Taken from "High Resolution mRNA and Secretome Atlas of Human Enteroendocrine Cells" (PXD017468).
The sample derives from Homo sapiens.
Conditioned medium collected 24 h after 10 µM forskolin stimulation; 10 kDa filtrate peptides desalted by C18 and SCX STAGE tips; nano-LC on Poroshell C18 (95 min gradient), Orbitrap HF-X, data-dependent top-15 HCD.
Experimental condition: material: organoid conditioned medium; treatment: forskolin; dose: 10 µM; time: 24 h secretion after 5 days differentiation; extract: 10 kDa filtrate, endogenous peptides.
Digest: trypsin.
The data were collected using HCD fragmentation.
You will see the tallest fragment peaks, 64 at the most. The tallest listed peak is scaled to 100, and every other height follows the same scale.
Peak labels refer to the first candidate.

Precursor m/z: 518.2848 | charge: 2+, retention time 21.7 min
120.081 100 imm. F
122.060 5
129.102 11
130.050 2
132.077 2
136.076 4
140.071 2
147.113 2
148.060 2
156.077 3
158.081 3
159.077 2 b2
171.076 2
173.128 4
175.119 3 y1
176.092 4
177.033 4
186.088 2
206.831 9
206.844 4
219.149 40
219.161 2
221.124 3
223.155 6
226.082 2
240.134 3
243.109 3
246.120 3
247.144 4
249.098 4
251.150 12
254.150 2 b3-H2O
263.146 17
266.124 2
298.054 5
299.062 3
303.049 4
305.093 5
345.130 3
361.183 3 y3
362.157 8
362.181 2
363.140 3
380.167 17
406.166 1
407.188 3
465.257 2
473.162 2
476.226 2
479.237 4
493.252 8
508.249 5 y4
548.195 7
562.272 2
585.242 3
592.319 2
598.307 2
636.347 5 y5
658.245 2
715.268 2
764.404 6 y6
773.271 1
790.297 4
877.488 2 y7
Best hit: ASLQKFGER - 40% / ASIQKFGER - 40%
Measured neutral mass: 1034.555 Da